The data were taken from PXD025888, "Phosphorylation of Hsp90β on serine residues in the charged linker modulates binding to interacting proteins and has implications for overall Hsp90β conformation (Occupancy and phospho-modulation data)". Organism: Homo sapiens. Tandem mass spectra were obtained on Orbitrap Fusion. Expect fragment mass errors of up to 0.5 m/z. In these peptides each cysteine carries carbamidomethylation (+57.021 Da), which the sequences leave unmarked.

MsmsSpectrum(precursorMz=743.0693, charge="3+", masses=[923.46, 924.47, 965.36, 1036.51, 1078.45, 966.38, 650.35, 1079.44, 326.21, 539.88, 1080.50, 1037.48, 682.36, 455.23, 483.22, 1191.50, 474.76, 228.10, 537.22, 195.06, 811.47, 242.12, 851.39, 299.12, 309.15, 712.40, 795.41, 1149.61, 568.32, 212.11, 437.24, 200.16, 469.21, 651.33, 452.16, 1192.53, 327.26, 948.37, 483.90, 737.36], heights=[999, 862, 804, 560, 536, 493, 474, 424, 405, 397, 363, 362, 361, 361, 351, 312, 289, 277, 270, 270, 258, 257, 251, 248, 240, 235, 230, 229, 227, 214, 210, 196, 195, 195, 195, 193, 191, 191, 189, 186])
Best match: GHLDNISNNLLIGAINIENGK[+8.0142] [very strong, 99%]
Mods: a heavy SILAC label on K21
Formula: C89[13C]6H159N27[15N]2O32
Theoretical neutral mass: 2226.1848 Da
Cleavages seen: 15 of 20
Protein: Aconitate hydratase, mitochondrial (ACO2, Q99798)
Location: 608-628
Taxon: Homo sapiens
Observed mass: 2226.186 Da
Stretches of unproven order: G1-H2, L3-N5, G13-A14, G20-K21
Peak assignments: [(923.46, "y9"), (965.36, "b9"), (1036.51, "y10"), (1078.45, "b10"), (966.38, "b9 iso1"), (650.35, "b6"), (1079.44, "b10 iso1"), (326.21, "y3"), (539.88, "b10++"), (1037.48, "y10 iso1"), (682.36, "y6"), (455.23, "y4"), (483.22, "b9++"), (1191.50, "b11"), (228.10, "y4++"), (537.22, "b5"), (195.06, "b2"), (851.39, "b8"), (309.15, "y3-NH3"), (795.41, "y7"), (1149.61, "y11"), (568.32, "y5"), (212.11, "y2"), (437.24, "y4-H2O"), (651.33, "b6 iso1"), (1192.53, "b11 iso1"), (948.37, "b9-NH3"), (737.36, "b7")]